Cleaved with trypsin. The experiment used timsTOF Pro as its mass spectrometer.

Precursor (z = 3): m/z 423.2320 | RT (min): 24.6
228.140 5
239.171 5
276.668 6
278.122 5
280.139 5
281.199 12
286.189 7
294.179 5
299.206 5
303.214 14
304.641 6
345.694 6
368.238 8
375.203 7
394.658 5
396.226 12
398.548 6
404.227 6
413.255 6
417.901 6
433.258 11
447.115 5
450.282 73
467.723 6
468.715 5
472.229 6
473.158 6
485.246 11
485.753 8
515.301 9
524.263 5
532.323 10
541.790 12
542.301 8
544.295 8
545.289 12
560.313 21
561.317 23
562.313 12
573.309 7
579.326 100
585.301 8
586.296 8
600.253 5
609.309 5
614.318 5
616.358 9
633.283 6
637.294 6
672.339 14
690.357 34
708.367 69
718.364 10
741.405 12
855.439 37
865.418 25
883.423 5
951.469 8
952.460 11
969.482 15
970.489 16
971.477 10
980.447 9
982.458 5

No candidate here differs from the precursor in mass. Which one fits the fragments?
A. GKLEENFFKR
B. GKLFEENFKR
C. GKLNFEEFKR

The answer is GKLNFEEFKR, option C.

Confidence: firm
Fragment matches:
303.214	y2
450.282	y3
579.326	y4
708.367	y5
855.439	y6
969.482	y7
485.246	y7++
541.790	y8++
404.227	y9+++
299.206	b3
413.255	b4
560.313	b5
286.189	y2-NH3
433.258	y3-NH3
561.317	y4-H2O
690.357	y5-H2O
951.469	y7-H2O
952.460	y7-NH3
281.199	b3-H2O
396.226	b4-NH3
542.301	b5-H2O
672.339	b6-NH3
532.323	a5
375.203	internal LNF
970.489	y7 isotope